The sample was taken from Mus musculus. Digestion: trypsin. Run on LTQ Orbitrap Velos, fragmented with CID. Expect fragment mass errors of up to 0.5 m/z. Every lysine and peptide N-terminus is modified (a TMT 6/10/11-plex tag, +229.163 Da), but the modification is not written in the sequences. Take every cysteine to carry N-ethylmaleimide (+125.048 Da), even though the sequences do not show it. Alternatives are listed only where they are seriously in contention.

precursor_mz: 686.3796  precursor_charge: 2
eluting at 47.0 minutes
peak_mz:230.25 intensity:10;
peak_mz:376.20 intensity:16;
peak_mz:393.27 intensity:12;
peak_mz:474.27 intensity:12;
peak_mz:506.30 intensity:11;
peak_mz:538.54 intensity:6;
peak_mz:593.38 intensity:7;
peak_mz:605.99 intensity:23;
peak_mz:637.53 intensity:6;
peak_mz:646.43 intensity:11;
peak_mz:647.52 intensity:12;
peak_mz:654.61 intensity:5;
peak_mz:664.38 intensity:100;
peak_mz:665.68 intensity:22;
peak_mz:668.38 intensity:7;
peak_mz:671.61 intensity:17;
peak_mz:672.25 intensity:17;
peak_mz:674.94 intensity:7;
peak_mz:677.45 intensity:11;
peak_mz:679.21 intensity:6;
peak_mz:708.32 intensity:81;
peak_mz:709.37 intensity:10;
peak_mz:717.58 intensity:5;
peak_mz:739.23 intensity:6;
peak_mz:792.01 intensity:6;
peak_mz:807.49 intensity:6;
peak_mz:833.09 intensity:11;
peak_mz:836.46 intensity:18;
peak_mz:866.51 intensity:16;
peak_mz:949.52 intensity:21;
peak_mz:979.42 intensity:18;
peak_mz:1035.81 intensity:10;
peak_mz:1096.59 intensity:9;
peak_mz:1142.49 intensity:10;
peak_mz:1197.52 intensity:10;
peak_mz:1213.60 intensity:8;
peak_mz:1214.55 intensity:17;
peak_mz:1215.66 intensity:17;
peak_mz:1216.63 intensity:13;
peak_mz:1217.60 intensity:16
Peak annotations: 664.38 is y5 | 866.51 is y7 | 979.42 is y8 | 393.27 is b1 | 506.30 is b2 | 593.38 is b3 | 708.32 is b4 | 836.46 is b5 | 949.52 is b6 | 1096.59 is b7 | 1197.52 is b8 | 646.43 is y5-H2O | 677.45 is p-H2O++ | 709.37 is b4 isotope
First choice: YISDQLFTR 0.99
Precursor error: +3.6 ppm | Explained intensity: 53% | Cleavages seen: 8 of 8 | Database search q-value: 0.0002 | From protein: Dynamin-binding protein (Dnmbp, Q6TXD4) | Protein positions: 1089-1097 | Residues whose order the peaks leave open: none